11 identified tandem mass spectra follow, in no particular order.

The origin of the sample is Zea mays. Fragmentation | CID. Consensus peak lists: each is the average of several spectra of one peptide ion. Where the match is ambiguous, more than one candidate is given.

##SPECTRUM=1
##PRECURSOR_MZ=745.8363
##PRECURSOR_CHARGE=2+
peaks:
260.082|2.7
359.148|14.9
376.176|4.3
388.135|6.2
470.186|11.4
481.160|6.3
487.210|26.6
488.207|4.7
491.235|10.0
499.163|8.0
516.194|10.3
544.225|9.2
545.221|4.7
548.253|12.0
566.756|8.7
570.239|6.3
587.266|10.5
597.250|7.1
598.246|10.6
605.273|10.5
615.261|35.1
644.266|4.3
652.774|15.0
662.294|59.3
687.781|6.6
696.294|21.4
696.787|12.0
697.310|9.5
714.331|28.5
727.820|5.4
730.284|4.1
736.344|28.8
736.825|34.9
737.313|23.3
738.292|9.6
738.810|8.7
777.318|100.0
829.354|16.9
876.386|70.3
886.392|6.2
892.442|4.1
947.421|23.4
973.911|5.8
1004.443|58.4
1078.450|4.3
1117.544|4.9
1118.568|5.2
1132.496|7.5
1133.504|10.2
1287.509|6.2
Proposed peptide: VSGDQGAVDGGGGMQR
Certainty: confident
Elemental formula: C57H95N21O24S
What each peak is:
491.24  y4
548.25  y5 +G
605.27  y6 +G
662.29  y7 +G
777.32  y8 +D
876.39  y9 +V
947.42  y10 +A
1004.44  y11 +G
1132.50  y12 +Q
566.76  y12(2+)
652.77  y14(2+) +GD
696.29  y15(2+) +S
359.15  b4
487.21  b5 +Q
544.23  b6 +G
615.26  b7 +A
714.33  b8 +V
829.35  b9 +D
1287.51  y14-17
644.27  y14-17(2+)
687.78  y15-17(2+)
470.19  b5-17
597.25  b7-18
598.25  b7-17
697.31  b8-17
587.27  a7
736.83  precursor-18(2+)
737.31  precursor-17(2+)
260.08  internal SGD
388.14  internal SGDQ
488.21  b5 iso1
545.22  b6 iso1
696.79  y15(2+) iso1
1133.50  y12 iso1

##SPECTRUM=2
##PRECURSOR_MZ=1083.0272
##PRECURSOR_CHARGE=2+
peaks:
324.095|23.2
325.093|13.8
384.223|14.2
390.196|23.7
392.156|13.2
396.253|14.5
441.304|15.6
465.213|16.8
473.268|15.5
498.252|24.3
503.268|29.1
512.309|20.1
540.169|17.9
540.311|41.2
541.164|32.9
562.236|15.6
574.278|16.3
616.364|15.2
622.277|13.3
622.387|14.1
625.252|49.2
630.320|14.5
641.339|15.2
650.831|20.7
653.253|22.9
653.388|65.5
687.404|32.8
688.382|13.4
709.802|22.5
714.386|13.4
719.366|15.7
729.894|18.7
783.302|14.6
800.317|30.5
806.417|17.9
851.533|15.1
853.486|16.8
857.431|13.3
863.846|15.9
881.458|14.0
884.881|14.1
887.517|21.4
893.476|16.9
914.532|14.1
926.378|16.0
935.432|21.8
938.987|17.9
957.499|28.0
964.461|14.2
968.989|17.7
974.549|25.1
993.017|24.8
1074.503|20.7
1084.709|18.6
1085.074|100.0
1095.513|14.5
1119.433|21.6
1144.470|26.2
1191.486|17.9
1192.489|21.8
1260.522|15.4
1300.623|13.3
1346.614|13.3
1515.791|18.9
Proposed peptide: YC[Carbamidomethyl]TDIFDYLSLSALIENK
Certainty: confident
Elemental formula: C98H149N21O32S
What each peak is:
390.20  y3 +ENK
503.27  y4 +I
616.36  y5 +L
687.40  y6 +A
887.52  y8 +LS
974.55  y9 +S
324.10  b2 +YC[Carbamidomethyl]
540.17  b4 +TD
653.25  b5 +I
800.32  b6 +F
1191.49  b9 +DYL
957.50  y9-17
1260.52  b10-18
625.25  a5
1074.50  precursor-17(2+)
1192.49  b9 iso1

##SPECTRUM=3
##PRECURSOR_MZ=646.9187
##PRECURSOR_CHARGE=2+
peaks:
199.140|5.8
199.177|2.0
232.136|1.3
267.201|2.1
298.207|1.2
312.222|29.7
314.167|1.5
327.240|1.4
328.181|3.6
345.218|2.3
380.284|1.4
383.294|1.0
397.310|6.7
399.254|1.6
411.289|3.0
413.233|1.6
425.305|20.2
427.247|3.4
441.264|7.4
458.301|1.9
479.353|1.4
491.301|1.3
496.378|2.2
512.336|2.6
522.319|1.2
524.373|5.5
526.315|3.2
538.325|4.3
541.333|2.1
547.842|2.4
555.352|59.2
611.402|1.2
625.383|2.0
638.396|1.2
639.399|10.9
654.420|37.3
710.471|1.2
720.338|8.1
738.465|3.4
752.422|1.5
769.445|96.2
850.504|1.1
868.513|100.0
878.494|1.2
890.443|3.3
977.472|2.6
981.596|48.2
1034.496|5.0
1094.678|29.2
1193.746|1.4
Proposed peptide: VVLLVDVPIIGR
Certainty: confident
Elemental formula: C61H109N15O15
What each peak is:
232.14  y2 +GR
345.22  y3 +I
458.30  y4 +I
555.35  y5 +P
654.42  y6 +V
769.45  y7 +D
868.51  y8 +V
981.60  y9 +L
491.30  y9(2+)
1094.68  y10 +L
547.84  y10(2+)
1193.75  y11 +V
199.14  b2 +VV
312.22  b3 +L
425.31  b4 +L
524.37  b5 +V
639.40  b6 +D
738.47  b7 +V
538.33  y5-17
752.42  y7-17
850.50  y8-18
397.31  a4
496.38  a5
611.40  a6
710.47  a7
638.40  precursor-17(2+)
314.17  internal VDV
328.18  internal LVD
427.25  internal LVDV
441.26  internal LLVD

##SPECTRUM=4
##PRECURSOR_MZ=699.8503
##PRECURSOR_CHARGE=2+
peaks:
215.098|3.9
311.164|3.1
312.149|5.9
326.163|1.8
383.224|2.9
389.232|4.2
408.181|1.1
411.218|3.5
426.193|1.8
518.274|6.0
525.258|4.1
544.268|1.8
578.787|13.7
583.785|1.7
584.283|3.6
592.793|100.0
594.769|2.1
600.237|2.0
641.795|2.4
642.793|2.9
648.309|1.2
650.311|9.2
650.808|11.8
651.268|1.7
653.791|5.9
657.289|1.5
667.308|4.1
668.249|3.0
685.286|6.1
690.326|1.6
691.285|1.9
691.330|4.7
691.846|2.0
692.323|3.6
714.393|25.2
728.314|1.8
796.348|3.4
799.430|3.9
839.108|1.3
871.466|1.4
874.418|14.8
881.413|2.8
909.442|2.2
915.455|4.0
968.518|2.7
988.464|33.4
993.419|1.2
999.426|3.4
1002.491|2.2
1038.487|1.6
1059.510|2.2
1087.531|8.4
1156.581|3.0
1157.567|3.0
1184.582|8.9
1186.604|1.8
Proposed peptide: VDPVNC[Carbamidomethyl]PVELEK
Certainty: confident
Elemental formula: C60H99N15O21S
What each peak is:
389.23  y3 +LEK
518.27  y4 +E
714.39  y6 +PV
874.42  y7 +C[Carbamidomethyl]
988.46  y8 +N
1087.53  y9 +V
544.27  y9(2+)
1184.58  y10 +P
592.79  y10(2+)
650.31  y11(2+) +D
215.10  b2 +VD
312.15  b3 +P
411.22  b4 +V
525.26  b5 +N
685.29  b6 +C[Carbamidomethyl]
881.41  b8 +PV
583.79  y10-18(2+)
584.28  y10-17(2+)
641.80  y11-17(2+)
993.42  b9-17
383.22  a4
657.29  a6
691.33  precursor-17(2+)
311.16  internal PVN
326.16  internal PVE
426.19  internal DPVN
667.31  internal PVNC[Carbamidomethyl]PV
650.81  y11(2+) iso1

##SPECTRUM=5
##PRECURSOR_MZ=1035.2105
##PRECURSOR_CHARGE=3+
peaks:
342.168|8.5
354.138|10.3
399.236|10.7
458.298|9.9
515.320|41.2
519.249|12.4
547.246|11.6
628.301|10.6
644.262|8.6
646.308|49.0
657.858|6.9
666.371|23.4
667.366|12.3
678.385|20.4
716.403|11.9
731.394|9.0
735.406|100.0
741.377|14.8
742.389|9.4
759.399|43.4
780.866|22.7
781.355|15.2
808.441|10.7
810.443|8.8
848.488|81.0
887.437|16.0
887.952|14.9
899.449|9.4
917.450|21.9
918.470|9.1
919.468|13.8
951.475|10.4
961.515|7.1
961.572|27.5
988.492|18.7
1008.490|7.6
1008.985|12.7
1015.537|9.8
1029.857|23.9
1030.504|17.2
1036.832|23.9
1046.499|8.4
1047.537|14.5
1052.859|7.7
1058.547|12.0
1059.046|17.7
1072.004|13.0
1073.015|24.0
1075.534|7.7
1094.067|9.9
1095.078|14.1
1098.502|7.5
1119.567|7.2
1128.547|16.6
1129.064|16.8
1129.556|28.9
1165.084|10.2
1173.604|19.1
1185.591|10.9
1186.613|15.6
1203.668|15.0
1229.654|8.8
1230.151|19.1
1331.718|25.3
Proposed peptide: TTSAWVLGTASQNNELVQNQILGYGALVR
Certainty: confident
Elemental formula: C136H219N39O44
What each peak is:
458.30  y4
515.32  y5 +G
678.39  y6 +Y
735.41  y7 +G
848.49  y8 +L
961.57  y9 +I
1203.67  y11 +NQ
1331.72  y12 +Q
666.37  y12(2+)
1058.55  y19(2+)
1094.07  y20(2+) +A
1229.65  y23(2+) +LGT
547.25  b5
646.31  b6 +V
759.40  b7 +L
917.45  b9 +GT
988.49  b10 +A
1075.53  b11 +S
1186.61  y11-17
657.86  y12-17(2+)
628.30  b6-18
741.38  b7-18
899.45  b9-18
1185.59  b12-18
519.25  a5
731.39  a7
1047.54  a11
342.17  internal VQN
399.24  internal WVL
742.39  b7-18 iso1
1059.05  y19(2+) iso1
1230.15  y23(2+) iso1

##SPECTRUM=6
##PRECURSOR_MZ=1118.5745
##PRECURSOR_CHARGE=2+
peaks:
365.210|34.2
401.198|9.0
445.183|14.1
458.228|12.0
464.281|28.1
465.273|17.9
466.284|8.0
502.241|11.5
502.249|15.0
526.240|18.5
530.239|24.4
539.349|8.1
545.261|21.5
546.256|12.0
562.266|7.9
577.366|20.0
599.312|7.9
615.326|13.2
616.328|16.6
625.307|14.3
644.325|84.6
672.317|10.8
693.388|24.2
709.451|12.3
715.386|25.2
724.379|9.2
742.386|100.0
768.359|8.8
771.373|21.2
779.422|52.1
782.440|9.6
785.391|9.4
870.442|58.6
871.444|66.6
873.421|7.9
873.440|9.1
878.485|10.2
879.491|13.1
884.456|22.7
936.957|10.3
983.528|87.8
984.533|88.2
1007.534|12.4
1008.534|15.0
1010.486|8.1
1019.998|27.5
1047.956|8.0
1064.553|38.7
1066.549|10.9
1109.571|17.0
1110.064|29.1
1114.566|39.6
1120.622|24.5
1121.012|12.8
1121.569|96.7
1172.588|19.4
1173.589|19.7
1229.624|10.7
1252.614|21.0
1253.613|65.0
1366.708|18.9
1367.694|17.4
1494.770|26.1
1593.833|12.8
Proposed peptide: VVSDELVQ[Deamidated]LMGGEVSDLVFAK
Certainty: confident
Elemental formula: C99H162N22O34S
What each peak is:
365.21  y3 +FAK
464.28  y4 +V
577.37  y5 +L
779.42  y7 +SD
878.49  y8 +V
1007.53  y9 +E
1064.55  y10 +G
1121.57  y11 +G
1252.61  y12 +M
1494.77  y14 +Q[Deamidated]L
1593.83  y15 +V
401.20  b4
530.24  b5 +E
742.39  b7 +LV
871.44  b8 +Q[Deamidated]
984.53  b9 +L
1172.59  b11 +MG
1229.62  b12 +G
1010.49  y19-18(2+)
625.31  b6-18
724.38  b7-18
502.25  a5
1109.57  precursor-18(2+)
1110.06  precursor-17(2+)
445.18  internal SDEL
1008.53  y9 iso1
1173.59  b11 iso1

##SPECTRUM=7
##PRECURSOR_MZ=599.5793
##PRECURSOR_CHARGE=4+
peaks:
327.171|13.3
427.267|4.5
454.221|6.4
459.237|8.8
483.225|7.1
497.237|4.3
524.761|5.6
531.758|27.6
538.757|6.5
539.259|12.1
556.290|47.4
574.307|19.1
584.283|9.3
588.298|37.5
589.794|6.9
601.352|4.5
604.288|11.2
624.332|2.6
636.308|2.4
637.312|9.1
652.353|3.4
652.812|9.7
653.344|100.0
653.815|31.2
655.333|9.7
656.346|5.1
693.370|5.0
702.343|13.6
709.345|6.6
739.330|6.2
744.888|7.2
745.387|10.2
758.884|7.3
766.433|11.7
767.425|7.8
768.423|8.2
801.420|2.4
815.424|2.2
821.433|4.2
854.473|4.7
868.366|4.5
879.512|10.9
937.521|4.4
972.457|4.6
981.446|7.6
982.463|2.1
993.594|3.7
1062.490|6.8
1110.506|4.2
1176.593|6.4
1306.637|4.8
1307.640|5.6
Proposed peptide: VPQLDVASHDIMPILLPPFHR
Certainty: confident
Elemental formula: C111H175N29O28S
What each peak is:
459.24  y3 +FHR
556.29  y4 +P
653.34  y5 +P
327.17  y5(2+)
766.43  y6 +L
879.51  y7 +L
652.35  b6
1062.49  b10
531.76  b10(2+)
588.30  b11(2+) +I
1306.64  b12 +M
653.82  b12(2+)
702.34  b13(2+) +P
758.88  b14(2+) +I
815.42  b15(2+) +L
539.26  y4-17
636.31  y5-17
454.22  internal PQLD
624.33  internal PQLDVA
767.43  y6 iso1
1307.64  b12 iso1

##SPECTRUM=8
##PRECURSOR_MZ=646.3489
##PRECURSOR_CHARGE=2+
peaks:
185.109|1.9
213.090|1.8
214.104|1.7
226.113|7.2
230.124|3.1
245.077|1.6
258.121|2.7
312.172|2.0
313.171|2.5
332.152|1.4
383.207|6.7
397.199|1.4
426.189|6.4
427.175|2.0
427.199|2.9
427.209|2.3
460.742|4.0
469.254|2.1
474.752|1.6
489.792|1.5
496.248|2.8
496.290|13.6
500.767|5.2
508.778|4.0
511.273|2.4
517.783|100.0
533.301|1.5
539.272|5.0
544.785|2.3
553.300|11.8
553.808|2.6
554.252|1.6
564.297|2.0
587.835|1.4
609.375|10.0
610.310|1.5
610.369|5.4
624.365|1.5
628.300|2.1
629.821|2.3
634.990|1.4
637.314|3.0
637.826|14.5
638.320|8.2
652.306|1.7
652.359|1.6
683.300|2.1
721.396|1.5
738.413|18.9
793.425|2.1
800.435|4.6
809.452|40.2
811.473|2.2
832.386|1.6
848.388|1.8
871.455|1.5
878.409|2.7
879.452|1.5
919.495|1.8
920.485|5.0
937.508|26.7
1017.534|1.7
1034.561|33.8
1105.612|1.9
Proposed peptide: WAPQAEILAHR
Certainty: confident
Elemental formula: C59H90N18O15
What each peak is:
312.17  y2 +HR
383.21  y3 +A
496.29  y4 +L
609.38  y5 +I
738.41  y6 +E
809.45  y7 +A
937.51  y8 +Q
469.25  y8(2+)
1034.56  y9 +P
517.78  y9(2+)
1105.61  y10 +A
553.30  y10(2+)
258.12  b2 +WA
554.25  b5 +PQA
683.30  b6 +E
721.40  y6-17
919.50  y8-18
920.49  y8-17
460.74  y8-17(2+)
1017.53  y9-17
508.78  y9-18(2+)
544.79  y10-17(2+)
230.12  a2
637.83  precursor-17(2+)
226.11  internal PQ
426.19  internal PQAE
539.27  internal PQAEI
652.36  internal PQAEIL
427.20  internal PQAE iso1
553.81  y10(2+) iso1
610.37  y5 iso1
638.32  precursor-17(2+) iso1

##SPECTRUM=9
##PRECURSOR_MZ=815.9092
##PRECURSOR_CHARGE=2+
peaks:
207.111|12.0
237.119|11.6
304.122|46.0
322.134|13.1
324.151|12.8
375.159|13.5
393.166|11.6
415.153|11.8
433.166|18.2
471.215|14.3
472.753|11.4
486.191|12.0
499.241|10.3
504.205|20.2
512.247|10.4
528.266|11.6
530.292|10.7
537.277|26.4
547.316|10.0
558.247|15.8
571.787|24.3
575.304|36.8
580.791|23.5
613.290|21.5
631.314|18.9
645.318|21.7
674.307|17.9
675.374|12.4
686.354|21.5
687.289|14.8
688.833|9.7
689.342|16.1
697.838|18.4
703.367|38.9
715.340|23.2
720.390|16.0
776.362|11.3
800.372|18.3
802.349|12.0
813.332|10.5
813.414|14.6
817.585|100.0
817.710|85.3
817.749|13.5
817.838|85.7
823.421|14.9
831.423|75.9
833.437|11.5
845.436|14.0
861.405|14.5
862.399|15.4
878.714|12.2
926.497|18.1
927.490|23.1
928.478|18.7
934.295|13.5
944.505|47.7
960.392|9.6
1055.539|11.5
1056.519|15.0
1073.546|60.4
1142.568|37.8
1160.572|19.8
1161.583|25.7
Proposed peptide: VLTNFQQIESFSAF
Certainty: confident
Elemental formula: C76H111N17O23
What each peak is:
237.12  y2 +AF
324.15  y3 +S
471.22  y4 +F
558.25  y5 +S
687.29  y6 +E
800.37  y7 +I
575.30  b5
703.37  b6 +Q
831.42  b7 +Q
944.51  b8 +I
1073.55  b9 +E
1160.57  b10 +S
813.41  b7-18
926.50  b8-18
927.49  b8-17
1055.54  b9-18
1142.57  b10-18
547.32  a5
675.37  a6
304.12  internal SFS-18
322.13  internal SFS
393.17  internal SFSA
499.24  internal QQIE
928.48  b8-17 iso1
1161.58  b10 iso1

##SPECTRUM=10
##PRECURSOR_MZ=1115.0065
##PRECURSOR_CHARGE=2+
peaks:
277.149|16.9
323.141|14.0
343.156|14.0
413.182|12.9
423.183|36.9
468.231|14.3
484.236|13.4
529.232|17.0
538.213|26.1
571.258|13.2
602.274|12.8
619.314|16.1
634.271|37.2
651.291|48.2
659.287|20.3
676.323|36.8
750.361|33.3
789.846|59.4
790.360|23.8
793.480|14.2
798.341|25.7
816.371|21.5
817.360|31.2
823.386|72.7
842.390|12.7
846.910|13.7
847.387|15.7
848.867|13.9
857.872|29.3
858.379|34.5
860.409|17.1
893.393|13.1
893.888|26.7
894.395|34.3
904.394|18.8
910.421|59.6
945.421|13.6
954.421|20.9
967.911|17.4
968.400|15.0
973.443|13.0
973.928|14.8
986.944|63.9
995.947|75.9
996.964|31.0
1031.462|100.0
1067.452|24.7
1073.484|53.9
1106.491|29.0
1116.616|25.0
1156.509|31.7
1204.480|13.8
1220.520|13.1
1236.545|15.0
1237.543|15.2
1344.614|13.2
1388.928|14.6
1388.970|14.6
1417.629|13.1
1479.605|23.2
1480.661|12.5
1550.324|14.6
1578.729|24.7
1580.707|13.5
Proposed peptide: YIPSNTFSYYDQVLDTTAM
Certainty: confident
Elemental formula: C101H145N21O34S
What each peak is:
423.18  y4
538.21  y5 +D
651.29  y6 +L
750.36  y7 +V
1156.51  y10 +YDQ
277.15  b2 +YI
676.32  b6
823.39  b7 +F
910.42  b8 +S
1073.48  b9 +Y
1236.55  b10 +Y
860.41  y8-18
893.39  b8-17
1106.49  precursor-17(2+)
343.16  internal DQV
634.27  internal PSNTFS
1237.54  b10 iso1

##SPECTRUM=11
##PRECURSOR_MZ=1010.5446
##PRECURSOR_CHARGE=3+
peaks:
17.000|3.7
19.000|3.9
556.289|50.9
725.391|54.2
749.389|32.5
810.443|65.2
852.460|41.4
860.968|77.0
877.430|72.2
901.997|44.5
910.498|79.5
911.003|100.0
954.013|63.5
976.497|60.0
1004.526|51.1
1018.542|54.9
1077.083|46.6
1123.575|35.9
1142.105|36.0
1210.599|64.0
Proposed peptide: VDLEVKPKPDNTIGLTVSFVESVWSAAK
Certainty: probable
Elemental formula: C138H221N33O43
What each peak is:
877.43  y8
976.50  y9 +V
1123.58  y10 +F
1210.60  y11 +S
556.29  b5
725.39  b13(2+)
810.44  b15(2+) +GL
860.97  b16(2+) +T
910.50  b17(2+) +V
954.01  b18(2+) +S
1077.08  b20(2+) +FV
852.46  b16-17(2+)
1018.54  b19-18(2+)
1004.53  precursor-18(3+)
911.00  b17(2+) iso1